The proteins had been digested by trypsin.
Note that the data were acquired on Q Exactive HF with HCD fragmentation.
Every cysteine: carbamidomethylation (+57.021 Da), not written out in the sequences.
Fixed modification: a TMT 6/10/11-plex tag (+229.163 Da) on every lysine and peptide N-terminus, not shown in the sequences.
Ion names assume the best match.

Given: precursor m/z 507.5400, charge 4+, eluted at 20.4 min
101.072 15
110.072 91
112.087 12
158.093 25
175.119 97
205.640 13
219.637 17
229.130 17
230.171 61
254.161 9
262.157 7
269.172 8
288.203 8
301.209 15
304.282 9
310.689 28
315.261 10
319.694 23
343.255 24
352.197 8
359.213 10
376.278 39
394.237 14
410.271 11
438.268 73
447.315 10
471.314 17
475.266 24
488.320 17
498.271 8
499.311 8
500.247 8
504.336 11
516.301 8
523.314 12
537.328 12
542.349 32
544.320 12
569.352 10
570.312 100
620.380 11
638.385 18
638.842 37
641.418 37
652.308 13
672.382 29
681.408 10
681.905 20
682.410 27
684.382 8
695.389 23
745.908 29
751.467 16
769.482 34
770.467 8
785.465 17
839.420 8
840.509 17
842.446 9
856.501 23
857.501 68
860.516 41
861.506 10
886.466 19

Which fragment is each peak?
110.072  imm H
112.087  imm R-NH3
158.093  y(1)-NH3+
175.119  y(1)+
219.637  b(2)++
230.171  tag ion
254.161  int(PR)
269.172  b(3)++
288.203  y(2)+
301.209  b(1)+
310.689  b(4)-H2O++
319.694  b(4)++
352.197  int(TLH)
410.271  a(2)+
438.268  b(2)+
488.320  y(4)+
537.328  b(3)+
570.312  y(10)++
620.380  b(4)-H2O+
638.385  b(4)+
638.842  y(11)++
652.308  int(PRPEGD)
684.382  b(10)++
695.389  y(12)++
745.908  y(13)++
751.467  b(5)+
886.466  y(8)+

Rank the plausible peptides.
AHVTLHPRPEGDVTLR 99%

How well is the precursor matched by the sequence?
Theoretical m/z = 507.5392, thus error = +1.7 ppm.

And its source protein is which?
Class I histocompatibility antigen, Non-RT1.A alpha-1 chain (RT1-Aw2, P15978), residues 211 to 226; it is shared, with other genes numbering 82.